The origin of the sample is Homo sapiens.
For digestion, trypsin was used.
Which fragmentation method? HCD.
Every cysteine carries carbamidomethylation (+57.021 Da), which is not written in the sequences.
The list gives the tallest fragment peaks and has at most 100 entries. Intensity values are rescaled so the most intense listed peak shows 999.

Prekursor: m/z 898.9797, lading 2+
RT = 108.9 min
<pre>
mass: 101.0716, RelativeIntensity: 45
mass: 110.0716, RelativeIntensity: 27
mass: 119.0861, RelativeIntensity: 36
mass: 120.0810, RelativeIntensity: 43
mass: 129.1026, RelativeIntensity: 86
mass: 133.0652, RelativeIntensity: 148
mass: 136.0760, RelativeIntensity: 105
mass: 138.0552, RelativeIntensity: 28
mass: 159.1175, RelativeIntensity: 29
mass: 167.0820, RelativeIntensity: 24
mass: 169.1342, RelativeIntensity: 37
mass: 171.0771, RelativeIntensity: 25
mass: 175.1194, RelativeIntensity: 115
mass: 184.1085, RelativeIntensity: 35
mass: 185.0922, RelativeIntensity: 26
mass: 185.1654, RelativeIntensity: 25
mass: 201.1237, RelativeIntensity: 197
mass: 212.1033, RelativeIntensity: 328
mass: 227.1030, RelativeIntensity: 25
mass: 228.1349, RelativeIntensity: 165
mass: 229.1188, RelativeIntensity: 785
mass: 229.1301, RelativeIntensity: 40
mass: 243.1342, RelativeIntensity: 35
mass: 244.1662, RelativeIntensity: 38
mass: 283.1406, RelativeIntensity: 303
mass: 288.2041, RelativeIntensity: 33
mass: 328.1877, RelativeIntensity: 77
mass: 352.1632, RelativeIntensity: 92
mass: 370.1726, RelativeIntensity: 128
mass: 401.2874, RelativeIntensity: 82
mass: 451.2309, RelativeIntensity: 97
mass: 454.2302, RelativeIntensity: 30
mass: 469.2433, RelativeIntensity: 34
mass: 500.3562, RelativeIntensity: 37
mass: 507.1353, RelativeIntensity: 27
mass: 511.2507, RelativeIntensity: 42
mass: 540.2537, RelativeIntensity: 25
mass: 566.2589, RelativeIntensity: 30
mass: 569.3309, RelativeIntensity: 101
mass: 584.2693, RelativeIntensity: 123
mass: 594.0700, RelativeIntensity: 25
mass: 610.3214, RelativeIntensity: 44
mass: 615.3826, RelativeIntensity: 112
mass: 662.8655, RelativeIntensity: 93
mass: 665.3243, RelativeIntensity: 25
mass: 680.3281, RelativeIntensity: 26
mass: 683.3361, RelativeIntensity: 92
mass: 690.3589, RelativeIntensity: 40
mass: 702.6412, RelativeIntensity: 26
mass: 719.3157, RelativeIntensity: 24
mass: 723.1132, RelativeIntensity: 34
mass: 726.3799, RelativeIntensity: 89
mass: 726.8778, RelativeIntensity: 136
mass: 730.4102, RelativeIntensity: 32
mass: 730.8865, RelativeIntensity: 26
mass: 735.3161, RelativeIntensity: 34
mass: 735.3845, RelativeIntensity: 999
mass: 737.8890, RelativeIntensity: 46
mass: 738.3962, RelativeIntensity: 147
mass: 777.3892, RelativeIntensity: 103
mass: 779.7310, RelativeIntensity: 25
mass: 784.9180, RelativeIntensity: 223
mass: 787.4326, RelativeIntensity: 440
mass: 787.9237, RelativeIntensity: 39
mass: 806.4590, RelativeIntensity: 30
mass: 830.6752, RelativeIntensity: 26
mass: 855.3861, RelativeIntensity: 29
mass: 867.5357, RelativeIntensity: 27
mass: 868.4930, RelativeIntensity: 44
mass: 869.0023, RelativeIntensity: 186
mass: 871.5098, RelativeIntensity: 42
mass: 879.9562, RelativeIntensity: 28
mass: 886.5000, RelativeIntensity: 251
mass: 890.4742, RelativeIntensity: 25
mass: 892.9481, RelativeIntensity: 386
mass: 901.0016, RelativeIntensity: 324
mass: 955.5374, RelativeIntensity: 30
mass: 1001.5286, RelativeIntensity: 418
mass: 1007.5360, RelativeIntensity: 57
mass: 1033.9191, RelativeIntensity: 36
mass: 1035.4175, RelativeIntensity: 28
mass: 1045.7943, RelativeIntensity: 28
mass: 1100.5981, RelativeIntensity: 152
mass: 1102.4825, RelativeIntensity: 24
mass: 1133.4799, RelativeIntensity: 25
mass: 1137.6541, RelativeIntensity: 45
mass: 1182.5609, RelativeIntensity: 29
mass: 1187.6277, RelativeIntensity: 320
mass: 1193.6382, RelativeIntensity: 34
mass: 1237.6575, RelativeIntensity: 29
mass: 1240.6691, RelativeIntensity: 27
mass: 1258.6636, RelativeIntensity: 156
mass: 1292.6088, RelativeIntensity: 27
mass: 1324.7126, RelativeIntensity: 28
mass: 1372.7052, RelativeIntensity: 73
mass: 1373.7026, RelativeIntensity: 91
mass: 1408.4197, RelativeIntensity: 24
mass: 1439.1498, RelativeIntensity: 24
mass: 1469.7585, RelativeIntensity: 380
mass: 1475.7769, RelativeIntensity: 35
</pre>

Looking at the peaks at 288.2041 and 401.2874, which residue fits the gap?
The distance between the peaks is 113.0833, which fits the residue mass of leucine or isoleucine (L/I), 113.0841.

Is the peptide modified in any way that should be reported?
Yes, the peptide carries deamidation on Q2.

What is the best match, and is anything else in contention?
  VQ(+0.98)VPNASVDVGDDVLLR | confident, 99%

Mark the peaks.
y1: 175.1194
PN-CO internal: 184.1085
a2: 201.1237
PN internal: 212.1033
b2: 229.1188
PNA internal: 283.1406
y2: 288.2041
b3: 328.1877
PNAS internal: 370.1726
y3: 401.2874
PNASV internal: 469.2433
y4: 500.3562
PNASVD internal: 584.2693
b6: 610.3214
y5: 615.3826
b7-NH3: 680.3281
y14-H2O++: 726.3799
y14-NH3++: 726.8778
y6: 730.4102
y14++: 735.3845
y15++: 784.9180
y7: 787.4326
y8-H2O: 868.4930
y8: 886.5000
y9: 1001.5286
y10: 1100.5981
b12: 1182.5609
y11: 1187.6277
y12: 1258.6636
y13: 1372.7052
y13 iso1: 1373.7026
y14: 1469.7585

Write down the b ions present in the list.
b2, b3, b6 and b12.

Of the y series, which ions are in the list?
y1, y2, y3, y4, y5, y6, y7, y8, y9, y10, y11, y12, y13, y14 and y15.

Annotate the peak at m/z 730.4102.
The peak at m/z 730.4102 is assigned to y6, which represents the last 6 residues (DDVLLR), charge 1+.

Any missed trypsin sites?
Missed cleavages: none.